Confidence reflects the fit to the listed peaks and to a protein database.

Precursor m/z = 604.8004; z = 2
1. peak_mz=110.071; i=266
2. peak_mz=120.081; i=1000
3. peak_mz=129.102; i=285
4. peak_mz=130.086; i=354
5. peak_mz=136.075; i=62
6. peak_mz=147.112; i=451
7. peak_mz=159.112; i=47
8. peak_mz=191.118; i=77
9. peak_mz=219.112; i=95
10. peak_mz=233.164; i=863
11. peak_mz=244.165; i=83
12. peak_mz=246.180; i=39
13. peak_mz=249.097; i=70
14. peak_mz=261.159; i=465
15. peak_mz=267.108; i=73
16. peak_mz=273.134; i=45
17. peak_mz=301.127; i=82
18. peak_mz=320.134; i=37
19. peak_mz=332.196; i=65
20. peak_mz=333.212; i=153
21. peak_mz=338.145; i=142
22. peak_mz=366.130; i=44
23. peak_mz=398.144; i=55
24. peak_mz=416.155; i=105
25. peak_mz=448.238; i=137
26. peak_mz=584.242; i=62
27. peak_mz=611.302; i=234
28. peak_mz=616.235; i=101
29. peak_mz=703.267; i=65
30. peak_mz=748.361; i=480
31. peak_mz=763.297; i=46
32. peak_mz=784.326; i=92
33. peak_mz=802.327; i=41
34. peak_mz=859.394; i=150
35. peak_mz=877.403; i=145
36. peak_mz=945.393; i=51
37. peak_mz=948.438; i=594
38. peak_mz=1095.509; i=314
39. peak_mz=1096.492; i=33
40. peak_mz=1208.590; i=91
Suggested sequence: LFAEHYDSVK
Chance of being right: 99%
PTMs: none
Formula: C56H81N13O17
Precursor mass error: -0.9 ppm
Matched intensity: 91%
Neutral mass: 1207.586 Da
Residues the ladder does not order: none
Assigned peaks: 147.112: y1+, 246.180: y2+, 333.212: y3+, 448.238: y4+, 611.302: y5+, 748.361: y6+, 877.403: y7+, 948.438: y8+, 1095.509: y9+, 261.159: b2+, 332.196: b3+, 129.102: y1-H2O+, 130.086: y1-NH3+, 859.394: y7-H2O+, 233.164: a2+, 1208.590: p+, 191.118: int. FA-CO, 219.112: int. FA, 249.097: int. EH-H2O, 267.108: int. EH, 273.134: int. HY-CO, 301.127: int. HY, 320.134: int. AEH-H2O, 338.145: int. AEH, 366.130: int. YDS, 416.155: int. HYD, 110.071: imm H, 120.081: imm F, 136.075: imm Y

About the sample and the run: Protein cleavage by trypsin. Tandem mass spectra were obtained on Q Exactive. Where isotope peaks gave a fragment's charge, it was converted to its singly charged m/z.